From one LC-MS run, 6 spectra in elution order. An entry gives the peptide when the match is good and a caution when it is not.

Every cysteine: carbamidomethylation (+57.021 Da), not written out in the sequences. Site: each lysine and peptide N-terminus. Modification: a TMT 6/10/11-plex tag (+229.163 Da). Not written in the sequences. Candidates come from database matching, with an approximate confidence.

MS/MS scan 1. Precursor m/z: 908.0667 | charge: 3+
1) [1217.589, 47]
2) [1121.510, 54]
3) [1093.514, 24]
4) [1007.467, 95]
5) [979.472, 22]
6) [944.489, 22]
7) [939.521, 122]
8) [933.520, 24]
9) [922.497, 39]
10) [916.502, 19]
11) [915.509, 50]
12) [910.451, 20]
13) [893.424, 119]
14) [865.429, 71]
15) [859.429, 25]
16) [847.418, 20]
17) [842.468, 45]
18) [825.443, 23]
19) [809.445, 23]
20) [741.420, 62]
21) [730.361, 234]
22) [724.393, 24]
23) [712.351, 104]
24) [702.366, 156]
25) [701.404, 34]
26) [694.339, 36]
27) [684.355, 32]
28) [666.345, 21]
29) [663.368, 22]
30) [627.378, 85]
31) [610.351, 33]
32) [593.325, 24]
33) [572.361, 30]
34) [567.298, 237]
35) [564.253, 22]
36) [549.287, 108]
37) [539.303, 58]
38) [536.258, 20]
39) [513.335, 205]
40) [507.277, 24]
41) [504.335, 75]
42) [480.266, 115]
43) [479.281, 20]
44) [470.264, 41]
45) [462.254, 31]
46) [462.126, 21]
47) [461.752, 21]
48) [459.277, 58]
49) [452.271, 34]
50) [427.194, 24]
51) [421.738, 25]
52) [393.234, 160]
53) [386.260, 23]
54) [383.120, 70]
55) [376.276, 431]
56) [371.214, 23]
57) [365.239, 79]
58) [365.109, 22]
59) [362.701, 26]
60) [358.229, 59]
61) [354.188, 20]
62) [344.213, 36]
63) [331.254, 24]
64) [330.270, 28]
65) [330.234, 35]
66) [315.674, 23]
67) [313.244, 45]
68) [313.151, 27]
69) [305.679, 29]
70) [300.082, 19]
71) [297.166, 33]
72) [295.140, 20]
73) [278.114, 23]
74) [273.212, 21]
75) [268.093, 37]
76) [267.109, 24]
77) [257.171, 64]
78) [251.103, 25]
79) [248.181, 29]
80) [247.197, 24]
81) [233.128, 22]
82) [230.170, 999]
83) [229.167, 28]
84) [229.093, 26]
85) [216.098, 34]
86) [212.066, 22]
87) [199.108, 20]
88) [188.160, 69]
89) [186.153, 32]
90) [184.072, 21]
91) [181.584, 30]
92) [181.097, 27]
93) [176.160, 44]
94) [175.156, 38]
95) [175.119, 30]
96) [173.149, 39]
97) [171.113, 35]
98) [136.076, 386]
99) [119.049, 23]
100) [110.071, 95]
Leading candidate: YSSYYNNTS(ph)DDYPTNNHK picked at isotope +1
Assignment confidence: weak
Other possibilities: YSSYYNNTSDDY(ph)PTNNHK picked at isotope +1 [very weak]; YSSYYNNT(ph)SDDYPTNNHK picked at isotope +1 [very weak]
Protein match: AAA family ATPase, putative (PF3D7_0803500, Q8IAN5)
Identified fragments (top candidate):
  110.071 imm. H
  136.076 imm. Y
  171.113 int PT-CO
  181.097 int PT-H2O
  199.108 int PT
  216.098 int NT
  229.093 int NN
  230.170 whole tag
  251.103 int SY
  257.171 y2++
  278.114 int YN
  295.140 int PTN-H2O
  305.679 y3-NH3++
  313.151 int PTN
  362.701 y4-NH3++
  365.239 a1
  371.214 y4++
  376.276 y1
  393.234 b1
  421.738 y5++
  427.194 int PTNN
  452.271 a2
  461.752 y6-NH3++
  462.254 b2-H2O
  470.264 y6++
  480.266 b2
  513.335 y2
  539.303 a3
  549.287 b3-H2O
  564.253 int PTNNH
  567.298 b3
  610.351 y3-NH3
  627.378 y3
  702.366 a4
  712.351 b4-H2O
  724.393 y4-NH3
  730.361 b4
  741.420 y4
  825.443 y5-NH3
  842.468 y5
  865.429 a5
  893.424 b5
  922.497 y6-NH3
  939.521 y6
  979.472 a6
  1007.467 b6
  1093.514 a7
  1121.510 b7

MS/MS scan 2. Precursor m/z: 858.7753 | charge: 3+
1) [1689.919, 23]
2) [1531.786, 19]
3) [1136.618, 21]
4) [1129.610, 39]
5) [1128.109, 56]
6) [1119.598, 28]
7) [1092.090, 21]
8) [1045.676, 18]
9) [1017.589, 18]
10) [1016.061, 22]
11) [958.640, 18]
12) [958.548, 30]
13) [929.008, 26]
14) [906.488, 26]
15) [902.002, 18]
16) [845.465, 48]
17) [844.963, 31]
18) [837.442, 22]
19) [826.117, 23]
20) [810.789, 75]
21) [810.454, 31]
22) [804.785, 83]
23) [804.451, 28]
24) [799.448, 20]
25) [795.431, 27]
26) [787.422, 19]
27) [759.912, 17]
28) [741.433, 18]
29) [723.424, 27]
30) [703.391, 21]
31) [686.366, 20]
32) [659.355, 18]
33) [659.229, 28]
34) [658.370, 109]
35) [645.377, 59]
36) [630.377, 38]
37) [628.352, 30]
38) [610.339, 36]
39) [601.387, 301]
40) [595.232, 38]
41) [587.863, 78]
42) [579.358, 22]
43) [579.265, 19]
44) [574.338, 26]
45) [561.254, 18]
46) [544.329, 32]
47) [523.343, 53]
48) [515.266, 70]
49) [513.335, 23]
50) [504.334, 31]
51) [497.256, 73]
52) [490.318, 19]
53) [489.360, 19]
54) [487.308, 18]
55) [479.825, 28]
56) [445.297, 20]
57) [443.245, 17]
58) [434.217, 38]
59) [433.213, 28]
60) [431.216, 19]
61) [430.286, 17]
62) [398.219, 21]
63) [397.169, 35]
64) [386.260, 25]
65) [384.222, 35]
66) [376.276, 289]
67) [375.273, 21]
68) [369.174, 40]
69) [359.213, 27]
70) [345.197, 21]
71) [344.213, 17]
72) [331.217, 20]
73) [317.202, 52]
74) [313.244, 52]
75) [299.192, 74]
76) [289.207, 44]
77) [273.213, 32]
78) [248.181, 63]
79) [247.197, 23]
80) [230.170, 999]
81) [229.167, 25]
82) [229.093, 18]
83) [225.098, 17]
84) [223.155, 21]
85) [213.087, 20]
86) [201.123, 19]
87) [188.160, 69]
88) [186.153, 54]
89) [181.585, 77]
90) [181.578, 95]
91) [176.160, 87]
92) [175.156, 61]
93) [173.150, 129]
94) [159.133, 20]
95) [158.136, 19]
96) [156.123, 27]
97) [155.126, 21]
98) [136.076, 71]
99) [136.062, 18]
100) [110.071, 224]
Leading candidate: S(ph)M(ox)DLIGLNDDESKPQK picked at isotope +1
Assignment confidence: strong
Other possibilities: none found
Bonds covered: 11 of 15; Protein match: AP complex subunit beta (PF3D7_0528100, Q8I3I6)
Identified fragments:
  230.170 whole tag
  369.174 a1
  376.276 y1
  397.169 b1
  479.825 y4++
  487.308 y2-NH3
  504.334 y2
  523.343 y5++
  561.254 b3-H3PO4
  574.338 int ESK
  587.863 y6++
  595.232 b3-CH4SO
  601.387 y3
  645.377 y7++
  659.229 b3
  759.912 y9++
  787.422 b5-H3PO4
  844.963 y11++
  845.465 y11++ M+1
  958.640 y4
  1045.676 y5

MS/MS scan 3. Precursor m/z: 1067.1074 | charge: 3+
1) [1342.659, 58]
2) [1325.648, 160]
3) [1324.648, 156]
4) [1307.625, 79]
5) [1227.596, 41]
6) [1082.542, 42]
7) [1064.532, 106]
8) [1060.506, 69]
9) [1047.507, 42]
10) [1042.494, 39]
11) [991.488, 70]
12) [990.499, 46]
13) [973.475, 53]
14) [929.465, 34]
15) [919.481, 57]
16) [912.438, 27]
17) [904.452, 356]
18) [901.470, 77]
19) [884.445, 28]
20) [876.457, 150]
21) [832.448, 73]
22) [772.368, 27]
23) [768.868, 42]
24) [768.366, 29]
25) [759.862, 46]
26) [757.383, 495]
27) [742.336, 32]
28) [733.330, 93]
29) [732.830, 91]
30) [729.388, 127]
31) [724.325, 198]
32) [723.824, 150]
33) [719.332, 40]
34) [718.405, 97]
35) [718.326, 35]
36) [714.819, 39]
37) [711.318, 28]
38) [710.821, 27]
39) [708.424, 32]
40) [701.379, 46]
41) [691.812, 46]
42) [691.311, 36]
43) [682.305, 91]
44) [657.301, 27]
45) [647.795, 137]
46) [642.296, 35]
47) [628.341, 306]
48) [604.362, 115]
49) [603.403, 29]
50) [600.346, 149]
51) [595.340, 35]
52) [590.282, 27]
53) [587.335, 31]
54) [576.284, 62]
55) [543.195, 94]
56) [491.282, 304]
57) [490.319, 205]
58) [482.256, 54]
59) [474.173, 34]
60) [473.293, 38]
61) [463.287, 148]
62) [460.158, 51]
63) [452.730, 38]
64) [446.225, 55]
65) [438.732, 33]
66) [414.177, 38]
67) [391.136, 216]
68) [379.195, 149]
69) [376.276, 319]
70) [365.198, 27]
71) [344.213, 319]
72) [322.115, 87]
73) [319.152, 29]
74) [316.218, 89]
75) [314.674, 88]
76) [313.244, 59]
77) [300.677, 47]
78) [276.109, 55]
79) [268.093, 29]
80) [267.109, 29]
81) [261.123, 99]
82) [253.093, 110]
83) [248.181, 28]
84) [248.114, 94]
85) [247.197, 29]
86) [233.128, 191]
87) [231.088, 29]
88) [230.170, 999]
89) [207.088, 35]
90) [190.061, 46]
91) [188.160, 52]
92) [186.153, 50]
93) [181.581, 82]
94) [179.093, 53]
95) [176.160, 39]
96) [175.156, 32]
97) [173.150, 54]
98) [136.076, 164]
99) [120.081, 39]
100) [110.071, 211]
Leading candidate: NFHEFSS(ph)HDS(ph)T(ph)VPYYSNNNNK
Assignment confidence: weak
Other possibilities: NFHEFSS(ph)HDS(ph)TVPYYS(ph)NNNNK [very weak]; NFHEFSS(ph)HDST(ph)VPYYS(ph)NNNNK [very weak]; NFHEFSSHDS(ph)T(ph)VPYYS(ph)NNNNK [very weak]
Protein match: Clathrin heavy chain (PF3D7_1219100, Q8I5L6)
Identified fragments (top candidate):
  110.071 imm. H
  120.081 imm. F
  136.076 imm. Y
  230.170 whole tag
  233.128 int PY-CO
  253.093 int HD
  261.123 int PY
  267.109 int HE
  314.674 b3++
  316.218 a1
  344.213 b1
  376.276 y1
  379.195 b4++
  414.177 int FHE
  452.730 b5++
  463.287 a2
  473.293 y2-NH3
  490.319 y2
  491.282 b2
  587.335 y3-NH3
  600.346 a3
  604.362 y3
  628.341 b3
  701.379 y4-NH3
  718.405 y4
  729.388 a4
  757.383 b4
  832.448 y5
  876.457 a5
  901.470 y6-H2O
  904.452 b5
  919.481 y6
  973.475 b6-H2O
  991.488 b6
  1060.506 b7-H3PO4
  1064.532 y7-H2O
  1082.542 y7
  1227.596 y8-H2O
  1324.648 y9-H2O
  1325.648 y9-H2O M+1
  1342.659 y9

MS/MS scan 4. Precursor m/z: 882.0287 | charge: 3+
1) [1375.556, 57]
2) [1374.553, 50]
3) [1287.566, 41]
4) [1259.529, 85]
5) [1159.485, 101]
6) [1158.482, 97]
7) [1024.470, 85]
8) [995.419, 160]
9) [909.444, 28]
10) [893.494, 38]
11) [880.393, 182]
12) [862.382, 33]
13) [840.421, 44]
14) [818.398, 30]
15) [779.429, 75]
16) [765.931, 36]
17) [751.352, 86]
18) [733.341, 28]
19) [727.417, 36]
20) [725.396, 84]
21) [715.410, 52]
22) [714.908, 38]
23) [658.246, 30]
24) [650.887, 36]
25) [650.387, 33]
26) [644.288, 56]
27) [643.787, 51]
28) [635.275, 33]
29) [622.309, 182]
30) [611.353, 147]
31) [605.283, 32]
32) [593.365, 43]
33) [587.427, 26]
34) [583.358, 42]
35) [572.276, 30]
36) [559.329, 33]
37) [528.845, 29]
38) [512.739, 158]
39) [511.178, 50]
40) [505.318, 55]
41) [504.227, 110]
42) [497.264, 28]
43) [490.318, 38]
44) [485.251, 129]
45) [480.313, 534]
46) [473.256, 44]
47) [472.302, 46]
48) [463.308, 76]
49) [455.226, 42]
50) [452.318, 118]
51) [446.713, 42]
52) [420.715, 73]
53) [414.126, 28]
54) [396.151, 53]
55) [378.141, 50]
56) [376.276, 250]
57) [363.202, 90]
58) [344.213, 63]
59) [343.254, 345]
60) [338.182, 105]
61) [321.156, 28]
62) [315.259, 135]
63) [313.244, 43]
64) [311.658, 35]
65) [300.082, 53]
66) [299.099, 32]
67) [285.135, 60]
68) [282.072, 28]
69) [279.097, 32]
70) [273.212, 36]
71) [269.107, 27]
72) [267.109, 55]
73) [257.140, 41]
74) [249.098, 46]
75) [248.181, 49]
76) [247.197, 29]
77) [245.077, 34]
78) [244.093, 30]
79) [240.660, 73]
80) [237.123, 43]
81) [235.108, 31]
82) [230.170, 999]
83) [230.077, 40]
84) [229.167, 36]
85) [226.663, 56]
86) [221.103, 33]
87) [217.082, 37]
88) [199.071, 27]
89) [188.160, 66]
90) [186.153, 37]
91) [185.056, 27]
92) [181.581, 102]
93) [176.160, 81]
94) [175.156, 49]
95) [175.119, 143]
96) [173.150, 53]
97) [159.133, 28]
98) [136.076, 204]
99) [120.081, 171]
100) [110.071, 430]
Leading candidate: LHMNDS(ph)DFDTYDEEHFYR picked at isotope +1
Assignment confidence: very strong
Other possibilities: none found
Bonds covered: 15 of 17; Protein match: Tripartite motif protein, putative (PF3D7_1307900, Q8IEN6)
Identified fragments:
  110.071 imm. H
  120.081 imm. F
  136.076 imm. Y
  175.119 y1
  199.071 int DT-H2O
  217.082 int DT
  230.077 int ND
  230.170 whole tag
  240.660 b2++
  245.077 int DE
  249.098 int EH-H2O
  257.140 int HF-CO
  267.109 int EH
  269.107 int HM
  279.097 int YD
  285.135 int HF
  311.658 y4++
  315.259 a1
  321.156 y2-NH3
  338.182 y2
  343.254 b1
  363.202 b4++
  378.141 int EEH-H2O
  396.151 int EEH
  420.715 b5++
  452.318 a2
  455.226 b6-H3PO4++
  480.313 b2
  485.251 y3
  511.178 int DEEH
  512.739 b7-H3PO4++
  583.358 a3
  605.283 y4-NH3
  611.353 b3
  622.309 y4
  643.787 b9-H3PO4++
  644.288 b9-H3PO4++ M+1
  725.396 b4
  733.341 y5-H2O
  751.352 y5
  840.421 b5
  862.382 y6-H2O
  880.393 y6
  909.444 b6-H3PO4
  995.419 y7
  1024.470 b7-H3PO4
  1158.482 y8
  1159.485 y8 M+1
  1259.529 y9
  1374.553 y10
  1375.556 y10 M+1

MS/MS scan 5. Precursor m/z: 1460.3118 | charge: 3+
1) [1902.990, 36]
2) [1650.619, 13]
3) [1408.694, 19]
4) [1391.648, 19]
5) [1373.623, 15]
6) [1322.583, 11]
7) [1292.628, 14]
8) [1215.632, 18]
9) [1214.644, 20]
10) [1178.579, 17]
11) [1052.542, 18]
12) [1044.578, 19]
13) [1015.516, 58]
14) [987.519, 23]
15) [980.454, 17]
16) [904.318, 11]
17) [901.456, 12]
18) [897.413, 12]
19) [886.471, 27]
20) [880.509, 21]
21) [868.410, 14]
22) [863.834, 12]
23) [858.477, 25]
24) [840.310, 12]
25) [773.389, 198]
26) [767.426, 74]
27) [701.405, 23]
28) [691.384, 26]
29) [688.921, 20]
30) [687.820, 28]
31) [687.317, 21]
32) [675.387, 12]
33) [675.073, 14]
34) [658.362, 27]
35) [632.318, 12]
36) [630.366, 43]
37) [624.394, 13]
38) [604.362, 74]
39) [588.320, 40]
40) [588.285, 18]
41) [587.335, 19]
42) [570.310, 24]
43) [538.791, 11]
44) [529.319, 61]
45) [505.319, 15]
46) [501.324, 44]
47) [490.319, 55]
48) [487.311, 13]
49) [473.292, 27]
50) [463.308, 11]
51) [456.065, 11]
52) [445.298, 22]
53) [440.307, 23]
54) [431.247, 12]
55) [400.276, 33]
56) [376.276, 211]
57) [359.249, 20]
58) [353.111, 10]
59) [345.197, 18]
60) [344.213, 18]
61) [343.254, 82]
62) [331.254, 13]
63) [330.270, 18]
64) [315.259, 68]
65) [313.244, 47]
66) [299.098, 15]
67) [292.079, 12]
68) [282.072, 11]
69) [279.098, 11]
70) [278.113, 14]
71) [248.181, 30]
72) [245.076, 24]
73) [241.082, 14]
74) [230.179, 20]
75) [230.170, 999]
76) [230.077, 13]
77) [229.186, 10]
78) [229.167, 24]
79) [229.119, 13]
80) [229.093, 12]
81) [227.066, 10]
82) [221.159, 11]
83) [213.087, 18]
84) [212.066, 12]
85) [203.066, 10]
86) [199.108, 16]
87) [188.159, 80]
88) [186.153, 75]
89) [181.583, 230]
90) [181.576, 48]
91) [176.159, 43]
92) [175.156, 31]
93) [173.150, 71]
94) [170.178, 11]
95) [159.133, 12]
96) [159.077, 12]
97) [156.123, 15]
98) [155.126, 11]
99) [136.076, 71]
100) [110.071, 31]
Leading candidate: LGEEDLEYNSDNYDKDDYS(ph)DEDGNYLYNNK picked at isotope +2
Assignment confidence: very weak
Other possibilities: LGEEDLEYNSDNYDKDDY(ph)SDEDGNYLYNNK picked at isotope +2 [very weak]; LGEEDLEYNS(ph)DNYDKDDYSDEDGNYLYNNK picked at isotope +2 [very weak]; LGEEDLEYNSDNY(ph)DKDDYSDEDGNYLYNNK picked at isotope +2 [very weak]
Protein match: SAC3 domain-containing protein, putative (PF3D7_0602600, C6KSM6)
Identified fragments (top candidate):
  136.076 imm. Y
  230.170 whole tag
  315.259 a1
  343.254 b1
  359.249 y1-NH3
  376.276 y1
  400.276 b2
  473.292 y2-NH3
  490.319 y2
  501.324 a3
  529.319 b3
  587.335 y3-NH3
  588.320 int DKD
  604.362 y3
  630.366 a4
  658.362 b4
  767.426 y4
  773.389 b5
  858.477 a6
  880.509 y5
  886.471 b6
  987.519 a7
  1015.516 b7
  1178.579 b8
  1214.644 y8
  1292.628 b9

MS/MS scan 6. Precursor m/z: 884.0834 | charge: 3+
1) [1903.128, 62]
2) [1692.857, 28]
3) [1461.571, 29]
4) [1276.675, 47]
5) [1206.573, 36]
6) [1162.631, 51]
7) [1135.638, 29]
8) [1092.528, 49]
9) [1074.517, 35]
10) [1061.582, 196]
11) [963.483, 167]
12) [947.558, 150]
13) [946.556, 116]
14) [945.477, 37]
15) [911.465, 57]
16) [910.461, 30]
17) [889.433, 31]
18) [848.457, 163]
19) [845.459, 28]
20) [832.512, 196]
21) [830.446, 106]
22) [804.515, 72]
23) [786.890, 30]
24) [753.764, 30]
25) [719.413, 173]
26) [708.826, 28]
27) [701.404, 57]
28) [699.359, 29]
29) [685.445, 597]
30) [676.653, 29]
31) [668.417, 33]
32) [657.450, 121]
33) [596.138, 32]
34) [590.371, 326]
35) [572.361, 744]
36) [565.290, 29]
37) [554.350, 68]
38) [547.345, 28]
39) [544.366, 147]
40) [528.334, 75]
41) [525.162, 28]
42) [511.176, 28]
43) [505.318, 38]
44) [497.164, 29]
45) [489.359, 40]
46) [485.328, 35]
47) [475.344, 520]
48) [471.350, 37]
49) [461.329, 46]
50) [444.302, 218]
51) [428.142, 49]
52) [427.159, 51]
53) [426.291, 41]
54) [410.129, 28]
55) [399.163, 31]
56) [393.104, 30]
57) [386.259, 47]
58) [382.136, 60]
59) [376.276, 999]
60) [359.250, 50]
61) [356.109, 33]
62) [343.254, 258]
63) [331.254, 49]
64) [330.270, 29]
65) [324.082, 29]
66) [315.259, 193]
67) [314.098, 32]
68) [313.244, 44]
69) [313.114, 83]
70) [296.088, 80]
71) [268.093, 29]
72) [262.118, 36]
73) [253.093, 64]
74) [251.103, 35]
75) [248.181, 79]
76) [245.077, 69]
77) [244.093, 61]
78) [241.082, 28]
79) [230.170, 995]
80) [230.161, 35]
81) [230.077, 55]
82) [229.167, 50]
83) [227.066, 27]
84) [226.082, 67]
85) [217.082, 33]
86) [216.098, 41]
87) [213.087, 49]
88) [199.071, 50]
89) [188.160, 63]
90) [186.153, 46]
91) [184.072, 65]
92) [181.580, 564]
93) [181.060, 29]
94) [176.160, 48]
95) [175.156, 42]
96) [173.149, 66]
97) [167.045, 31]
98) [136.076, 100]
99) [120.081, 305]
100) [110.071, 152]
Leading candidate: ITQLFNDTNS(ph)NEDEEDVK picked at isotope +1
Assignment confidence: very strong
Other possibilities: none found
Bonds covered: 17 of 17; Protein match: Uncharacterized protein (PF3D7_1457900, Q8IKQ1)
Identified fragments:
  120.081 imm. F
  199.071 int DT-H2O
  216.098 int TN
  217.082 int DT
  226.082 int NE-H2O
  227.066 int ED-H2O
  230.077 int ND
  230.170 whole tag
  244.093 int NE
  245.077 int ED
  262.118 int FN
  315.259 a1
  343.254 b1
  359.250 y1-NH3
  376.276 y1
  426.291 b2-H2O
  444.302 b2
  475.344 y2
  544.366 a3
  554.350 b3-H2O
  572.361 b3
  590.371 y3
  657.450 a4
  668.417 b4-NH3
  685.445 b4
  701.404 y4-H2O
  719.413 y4
  804.515 a5
  830.446 y5-H2O
  832.512 b5
  848.457 y5
  945.477 y6-H2O
  946.556 b6
  947.558 b6 M+1
  963.483 y6
  1061.582 b7
  1074.517 y7-H2O
  1092.528 y7
  1162.631 b8
  1206.573 y8
  1276.675 b9

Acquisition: This sample is of Plasmodium falciparum 3D7 origin. The sample: strain: 3D7 DiCre PP7-HA:loxP; material: schizonts (saponin-lysed parasite pellet); medium: RPMI 1640 with Albumax II in human erythrocytes; extract: SMOAC phosphopeptide enrichment, basic reversed-phase fractionation; tmt channels: vehicle (DMSO) vs rapamycin-induced PP7 disruption, 5 each; fraction: fraction 4. The enzyme used for digestion was trypsin. Which instrument and fragmentation? Orbitrap Eclipse and HCD.